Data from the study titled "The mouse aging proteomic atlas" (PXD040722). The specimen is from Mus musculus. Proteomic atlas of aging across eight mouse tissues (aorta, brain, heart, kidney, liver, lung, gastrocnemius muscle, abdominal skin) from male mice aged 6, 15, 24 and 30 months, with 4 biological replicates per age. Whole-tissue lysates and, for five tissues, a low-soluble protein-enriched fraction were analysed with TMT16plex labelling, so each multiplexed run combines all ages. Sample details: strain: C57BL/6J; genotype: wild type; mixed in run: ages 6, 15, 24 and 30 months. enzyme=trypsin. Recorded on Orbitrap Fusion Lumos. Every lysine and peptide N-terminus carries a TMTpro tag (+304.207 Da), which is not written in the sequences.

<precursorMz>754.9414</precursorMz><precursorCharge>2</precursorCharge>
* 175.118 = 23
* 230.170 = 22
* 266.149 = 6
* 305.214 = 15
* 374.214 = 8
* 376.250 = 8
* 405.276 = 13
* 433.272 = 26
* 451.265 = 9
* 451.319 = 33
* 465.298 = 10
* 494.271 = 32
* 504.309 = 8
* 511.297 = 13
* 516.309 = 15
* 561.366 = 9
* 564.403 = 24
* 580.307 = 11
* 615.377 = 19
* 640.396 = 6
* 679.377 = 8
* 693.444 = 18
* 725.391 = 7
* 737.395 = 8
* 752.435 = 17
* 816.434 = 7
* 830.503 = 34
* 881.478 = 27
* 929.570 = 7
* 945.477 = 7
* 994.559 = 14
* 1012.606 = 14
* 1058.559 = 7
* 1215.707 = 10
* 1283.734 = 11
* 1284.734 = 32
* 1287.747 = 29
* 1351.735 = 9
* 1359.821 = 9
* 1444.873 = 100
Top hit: QM(ox)VHEIK (firm)
Molecular formula: C54[13C]14H115N13[15N]4O18S; Precursor mass error: +0.3 ppm; Explained intensity: 46%; Bond coverage: 6 of 6; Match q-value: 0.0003; Observed mass: 1507.868 Da; Order not fixed by the main ion series: none
Ions assigned: 305.214 (intact tag) | 405.276 (a1) | 433.272 (b1) | 451.319 (y1) | 516.309 (b2-CH4SO) | 564.403 (y2) | 580.307 (b2) | 615.377 (b3-CH4SO) | 679.377 (b3) | 693.444 (y3) | 752.435 (b4-CH4SO) | 816.434 (b4) | 830.503 (y4) | 881.478 (b5-CH4SO) | 929.570 (y5) | 945.477 (b5) | 994.559 (b6-CH4SO) | 1012.606 (y6-CH4SO) | 1058.559 (b6)